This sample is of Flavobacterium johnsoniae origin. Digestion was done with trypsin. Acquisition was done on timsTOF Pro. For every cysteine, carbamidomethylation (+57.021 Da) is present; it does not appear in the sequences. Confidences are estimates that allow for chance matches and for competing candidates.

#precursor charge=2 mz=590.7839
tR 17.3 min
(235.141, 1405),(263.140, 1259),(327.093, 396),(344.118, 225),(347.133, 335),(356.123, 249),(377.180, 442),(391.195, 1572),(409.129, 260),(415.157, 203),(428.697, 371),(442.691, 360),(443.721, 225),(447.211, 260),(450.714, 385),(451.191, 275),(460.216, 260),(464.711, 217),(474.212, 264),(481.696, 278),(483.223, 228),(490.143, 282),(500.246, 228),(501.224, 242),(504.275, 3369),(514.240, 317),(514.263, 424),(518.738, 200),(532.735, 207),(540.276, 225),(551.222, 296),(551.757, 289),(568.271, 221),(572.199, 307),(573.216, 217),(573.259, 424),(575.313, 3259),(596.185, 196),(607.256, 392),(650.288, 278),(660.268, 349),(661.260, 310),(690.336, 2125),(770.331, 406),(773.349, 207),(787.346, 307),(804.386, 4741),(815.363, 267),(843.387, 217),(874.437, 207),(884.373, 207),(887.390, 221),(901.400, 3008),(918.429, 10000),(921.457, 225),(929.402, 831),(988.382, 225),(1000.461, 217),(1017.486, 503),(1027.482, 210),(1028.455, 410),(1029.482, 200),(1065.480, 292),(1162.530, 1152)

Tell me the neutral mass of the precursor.
Take the m/z, subtract 1.00728, multiply what remains by 2, and you get 1179.553 Da.

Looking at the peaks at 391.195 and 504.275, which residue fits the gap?
Measured gap 113.080 versus residue mass 113.084: a match to leucine or isoleucine (L/I).

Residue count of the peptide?
Residue count: 10.

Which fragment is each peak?
a(2) 235.141
b(2) 263.140
internal-NND 344.118
b(3) 377.180
y(3) 391.195
internal-NNDA 415.157
y(8)-H2O++ 450.714
y(9)-H2O++ 500.246
y(4) 504.275
y(5) 575.313
b(6)-NH3 660.268
y(6) 690.336
b(7)-NH3 773.349
y(7)-NH3 787.346
y(7) 804.386
y(8)-NH3 901.400
y(8) 918.429
y(9)-NH3 1000.461
y(9) 1017.486

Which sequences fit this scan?
YVNNDALSER [near certain]

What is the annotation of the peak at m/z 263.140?
The annotation at m/z 263.140 is b(2), which stands for the first 2 residues (YV), charge 1+.

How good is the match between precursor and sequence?
The calculated m/z equals 590.7833; accordingly, the error equals +1.0 ppm.

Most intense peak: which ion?
You are looking at y(8) at m/z 918.429, which corresponds to the last 8 residues (NNDALSER), charge 1+.

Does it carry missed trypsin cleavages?
There are none.